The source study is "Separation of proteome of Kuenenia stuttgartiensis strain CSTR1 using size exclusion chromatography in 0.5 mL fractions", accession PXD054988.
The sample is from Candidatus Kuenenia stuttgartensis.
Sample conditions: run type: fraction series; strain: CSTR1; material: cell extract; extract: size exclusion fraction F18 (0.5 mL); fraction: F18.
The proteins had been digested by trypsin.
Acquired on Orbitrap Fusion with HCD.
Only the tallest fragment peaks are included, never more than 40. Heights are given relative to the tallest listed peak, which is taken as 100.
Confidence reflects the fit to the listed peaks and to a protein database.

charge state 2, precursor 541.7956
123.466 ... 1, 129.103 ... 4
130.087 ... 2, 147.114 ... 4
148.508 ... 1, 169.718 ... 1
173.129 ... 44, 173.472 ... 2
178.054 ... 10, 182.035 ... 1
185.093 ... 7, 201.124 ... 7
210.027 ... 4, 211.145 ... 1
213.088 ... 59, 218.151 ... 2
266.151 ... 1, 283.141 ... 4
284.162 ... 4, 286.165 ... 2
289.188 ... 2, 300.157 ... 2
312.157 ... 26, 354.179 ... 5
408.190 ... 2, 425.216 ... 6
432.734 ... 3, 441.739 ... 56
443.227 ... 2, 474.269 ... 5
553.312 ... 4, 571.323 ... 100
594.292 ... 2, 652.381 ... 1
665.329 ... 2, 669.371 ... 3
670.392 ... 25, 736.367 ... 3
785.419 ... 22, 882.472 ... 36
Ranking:
- SIPDVPGQAAK: 0.99
PTMs: none; Elemental formula: C47H79N13O16; Calculated mass: 1081.5768 Da; From protein: Aspartokinase (lysC, Q1Q5R5); Residues: 268-278; Order not shown by the fragments: S1-I2, G7-Q8
Peak assignments: 147.11 (y1 +K); 218.15 (y2 +A); 289.19 (y3 +A); 474.27 (y5 +GQ); 571.32 (y6 +P); 286.17 (y6 2+); 670.39 (y7 +V); 785.42 (y8 +D); 882.47 (y9 +P); 441.74 (y9 2+); 201.12 (b2 +SI); 129.10 (y1-H2O); 130.09 (y1-NH3); 432.73 (y9-H2O 2+); 173.13 (a2); 185.09 (internal-PD-CO); 211.15 (internal-IP); 213.09 (internal-PD); 283.14 (internal-PGQ); 312.16 (internal-PDV); 354.18 (internal-PGQA); 425.22 (internal-PGQAA); 594.29 (internal-PDVPGQ)